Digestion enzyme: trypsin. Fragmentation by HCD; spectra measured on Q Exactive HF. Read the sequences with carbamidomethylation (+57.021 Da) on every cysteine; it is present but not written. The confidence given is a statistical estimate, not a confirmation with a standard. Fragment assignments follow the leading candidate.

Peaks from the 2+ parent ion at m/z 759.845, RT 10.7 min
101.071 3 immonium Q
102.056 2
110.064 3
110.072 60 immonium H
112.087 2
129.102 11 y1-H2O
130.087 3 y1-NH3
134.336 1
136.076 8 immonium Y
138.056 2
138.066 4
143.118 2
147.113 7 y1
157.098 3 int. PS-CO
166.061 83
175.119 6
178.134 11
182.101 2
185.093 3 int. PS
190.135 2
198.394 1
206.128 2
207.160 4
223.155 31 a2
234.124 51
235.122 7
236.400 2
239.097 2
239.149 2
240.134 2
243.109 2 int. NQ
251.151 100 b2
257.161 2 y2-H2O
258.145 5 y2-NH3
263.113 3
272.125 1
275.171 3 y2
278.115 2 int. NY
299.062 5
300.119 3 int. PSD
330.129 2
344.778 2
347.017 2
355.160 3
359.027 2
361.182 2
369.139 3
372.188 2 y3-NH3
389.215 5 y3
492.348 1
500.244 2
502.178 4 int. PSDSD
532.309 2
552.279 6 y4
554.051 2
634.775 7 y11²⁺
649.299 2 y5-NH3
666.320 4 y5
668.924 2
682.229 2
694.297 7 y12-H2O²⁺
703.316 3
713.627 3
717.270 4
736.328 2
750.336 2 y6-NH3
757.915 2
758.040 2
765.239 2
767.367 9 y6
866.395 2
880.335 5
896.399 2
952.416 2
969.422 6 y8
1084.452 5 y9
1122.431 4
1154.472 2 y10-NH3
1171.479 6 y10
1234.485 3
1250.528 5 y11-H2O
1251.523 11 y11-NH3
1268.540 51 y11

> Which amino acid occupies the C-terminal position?
K = lysine.

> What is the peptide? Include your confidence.
IHPSDSDTNYNQK (very strong, 99%)

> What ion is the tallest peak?
The ion at m/z 251.151 is b2, corresponding to the first 2 residues (IH), charge 1+.

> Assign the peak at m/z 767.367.
At m/z 767.367: y6, corresponding to the last 6 residues (TNYNQK), charge 1+.

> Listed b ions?
b2.